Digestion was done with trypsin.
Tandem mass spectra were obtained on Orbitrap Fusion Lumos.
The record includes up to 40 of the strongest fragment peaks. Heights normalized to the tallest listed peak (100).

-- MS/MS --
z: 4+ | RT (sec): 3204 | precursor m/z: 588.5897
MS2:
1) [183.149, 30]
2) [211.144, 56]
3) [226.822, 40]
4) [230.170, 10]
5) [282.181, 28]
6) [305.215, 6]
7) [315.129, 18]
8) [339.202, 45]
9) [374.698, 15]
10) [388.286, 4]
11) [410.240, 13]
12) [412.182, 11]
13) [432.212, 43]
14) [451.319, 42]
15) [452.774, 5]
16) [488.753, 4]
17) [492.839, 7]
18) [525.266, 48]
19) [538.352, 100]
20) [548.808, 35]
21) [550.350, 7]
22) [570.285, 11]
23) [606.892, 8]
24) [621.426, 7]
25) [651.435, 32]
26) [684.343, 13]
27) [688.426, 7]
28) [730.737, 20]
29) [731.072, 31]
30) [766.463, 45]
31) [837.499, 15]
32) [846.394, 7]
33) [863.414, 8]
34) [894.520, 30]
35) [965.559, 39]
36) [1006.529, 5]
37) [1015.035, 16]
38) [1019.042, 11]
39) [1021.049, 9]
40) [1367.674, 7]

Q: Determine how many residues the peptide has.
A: Length: 12 residues.

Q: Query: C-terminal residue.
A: K, lysine.

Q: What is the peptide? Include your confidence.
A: [+304.2071]-RDGDDIYLDTK[+304.2071]K[+304.2071]
Certainty: 0.99

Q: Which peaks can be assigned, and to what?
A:
  451.319 y1 +K[+304.2071]
  492.839 y3(2+) +TK[+304.2071]
  550.350 y4(2+) +D
  606.892 y5(2+) +L
  688.426 y6(2+) +Y
  374.698 b4(2+)
  863.414 b5 +D
  432.212 b5(2+)
  488.753 b6(2+) +I
  570.285 b7(2+) +Y
  1367.674 b9 +LD
  684.343 b9(2+)
  846.394 b5-NH3
  305.215 whole tag

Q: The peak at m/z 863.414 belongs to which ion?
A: For m/z 863.414, the assignment is b5: the first 5 residues (RDGDD), charge 1+.

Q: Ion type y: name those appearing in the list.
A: y1, y3, y4, y5 and y6.

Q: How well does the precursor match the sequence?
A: Calculation gives m/z 588.5901, hence an error of -0.7 ppm.

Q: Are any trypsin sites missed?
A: n = 2; after R1 and K11.